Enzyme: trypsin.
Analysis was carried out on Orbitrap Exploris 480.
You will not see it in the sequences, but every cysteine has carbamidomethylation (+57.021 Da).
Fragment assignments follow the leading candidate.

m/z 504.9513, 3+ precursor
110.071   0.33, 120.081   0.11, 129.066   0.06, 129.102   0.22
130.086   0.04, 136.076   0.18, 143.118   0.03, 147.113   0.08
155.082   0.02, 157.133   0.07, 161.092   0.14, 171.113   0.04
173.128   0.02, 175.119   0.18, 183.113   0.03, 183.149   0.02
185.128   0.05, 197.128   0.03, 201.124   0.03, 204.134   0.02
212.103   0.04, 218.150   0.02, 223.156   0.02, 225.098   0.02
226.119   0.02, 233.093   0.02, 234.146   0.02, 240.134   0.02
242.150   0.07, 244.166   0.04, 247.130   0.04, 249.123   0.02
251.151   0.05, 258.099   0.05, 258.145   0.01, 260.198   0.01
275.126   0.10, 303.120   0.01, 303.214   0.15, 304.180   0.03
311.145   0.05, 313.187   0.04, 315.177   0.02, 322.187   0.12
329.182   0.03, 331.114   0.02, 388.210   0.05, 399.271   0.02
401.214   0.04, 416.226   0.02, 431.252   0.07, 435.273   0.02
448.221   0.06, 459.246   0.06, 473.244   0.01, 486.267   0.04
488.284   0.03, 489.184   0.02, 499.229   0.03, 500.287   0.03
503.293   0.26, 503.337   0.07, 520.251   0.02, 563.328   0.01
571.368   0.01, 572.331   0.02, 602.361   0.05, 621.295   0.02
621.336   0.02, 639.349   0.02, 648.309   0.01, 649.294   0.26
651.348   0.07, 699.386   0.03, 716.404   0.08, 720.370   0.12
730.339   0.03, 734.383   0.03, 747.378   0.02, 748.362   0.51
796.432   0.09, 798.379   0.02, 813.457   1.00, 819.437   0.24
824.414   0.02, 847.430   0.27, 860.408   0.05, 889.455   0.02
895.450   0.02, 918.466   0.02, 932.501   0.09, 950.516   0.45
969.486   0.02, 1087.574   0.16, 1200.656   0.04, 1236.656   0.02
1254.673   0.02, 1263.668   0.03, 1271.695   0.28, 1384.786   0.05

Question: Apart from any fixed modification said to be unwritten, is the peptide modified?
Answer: No, nothing to report.

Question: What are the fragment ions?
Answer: 175.12 y1 +R, 303.21 y2 +K, 503.29 y4 +AE, 602.36 y5 +V, 716.40 y6 +N, 813.46 y7 +P, 950.52 y8 +H, 1087.57 y9 +H, 1200.66 y10 +I, 1271.70 y11 +A, 1384.79 y12 +I, 129.07 b2 +GA, 242.15 b3 +I, 313.19 b4 +A, 563.33 b6 +IH, 486.27 y4-17, 796.43 y7-17, 932.50 y8-18, 1254.67 y11-17, 143.12 int(VA-28), 157.13 int(AI-28), 171.11 int(VA), 185.13 int(AI), 212.10 int(PN), 223.16 int(IH-28), 240.13 int(EK-18), 247.13 int(HH-28), 251.15 int(IH), 258.15 int(EK), 275.13 int(HH), 322.19 int(AIH), 329.18 int(AEK), 388.21 int(IHH), 435.27 int(IAIH), 459.25 int(AIHH), 639.35 int(PNVAEK), 110.07 immonium H

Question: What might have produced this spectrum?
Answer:
  GAIAIHHPNVAEKR, 99%

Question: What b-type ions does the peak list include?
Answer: b2, b3, b4 and b6.